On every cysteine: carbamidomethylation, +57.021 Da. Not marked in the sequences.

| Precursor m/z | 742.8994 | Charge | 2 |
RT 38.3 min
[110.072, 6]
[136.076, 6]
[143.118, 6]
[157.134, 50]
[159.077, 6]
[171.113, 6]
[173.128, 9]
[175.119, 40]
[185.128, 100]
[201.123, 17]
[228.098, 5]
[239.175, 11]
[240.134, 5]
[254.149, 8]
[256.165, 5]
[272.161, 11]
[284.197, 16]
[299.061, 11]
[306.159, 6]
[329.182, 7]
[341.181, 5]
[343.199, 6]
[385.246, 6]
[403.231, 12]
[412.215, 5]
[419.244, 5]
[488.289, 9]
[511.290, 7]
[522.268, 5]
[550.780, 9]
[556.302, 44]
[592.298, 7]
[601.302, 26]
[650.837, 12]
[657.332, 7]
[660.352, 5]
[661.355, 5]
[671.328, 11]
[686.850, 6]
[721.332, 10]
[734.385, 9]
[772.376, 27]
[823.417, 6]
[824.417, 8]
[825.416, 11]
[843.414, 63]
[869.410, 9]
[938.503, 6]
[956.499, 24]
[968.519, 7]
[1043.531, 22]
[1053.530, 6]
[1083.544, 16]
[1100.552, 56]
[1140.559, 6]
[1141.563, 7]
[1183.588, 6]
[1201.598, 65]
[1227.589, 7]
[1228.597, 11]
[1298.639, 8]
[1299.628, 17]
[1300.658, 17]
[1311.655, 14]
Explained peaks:
y(1)+ +R	175.119
y(2)+ +M	306.159
y(3)+ +L	419.244
y(4)+ +H	556.302
y(5)+ +D	671.328
y(6)+ +T	772.376
y(7)+ +A	843.414
y(8)+ +I	956.499
y(9)+ +S	1043.531
y(9)++	522.268
y(10)+ +G	1100.552
y(10)++	550.780
y(11)+ +T	1201.598
y(11)++	601.302
y(12)+ +V	1300.658
y(12)++	650.837
b(2)+ +IA	185.128
b(3)+ +V	284.197
b(4)+ +T	385.246
y(11)-H2O+	1183.588
y(11)-H2O++	592.298
b(6)-H2O+	511.290
a(2)+	157.134
precursor-NH3++	734.385
int AV-CO	143.118
int TG	159.077
int AV	171.113
int VT-CO	173.128
int VT	201.123
int AVT-H2O	254.149
int AVT	272.161
int AVTG	329.182
imm(H)	110.072
Assignment: IAVTGSIATDHLMR
Confidence in the match: confident, 99%
Other candidates: none found
PTMs: none | Chemical formula: C63H109N19O20S | Precursor error: +1.7 ppm | Bonds covered: 12 of 13 | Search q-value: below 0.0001 | Protein: Adenosine kinase (adoK, Q0RFH7) | Location: 10-23 | Order taken from the database: I1-A2

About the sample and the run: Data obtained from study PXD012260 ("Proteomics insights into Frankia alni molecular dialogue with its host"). The origin of the sample is Frankia alni ACN14a. Recorded for this sample: strain: ACN14a. Protease for the digest: trypsin. MS/MS acquired on Q Exactive.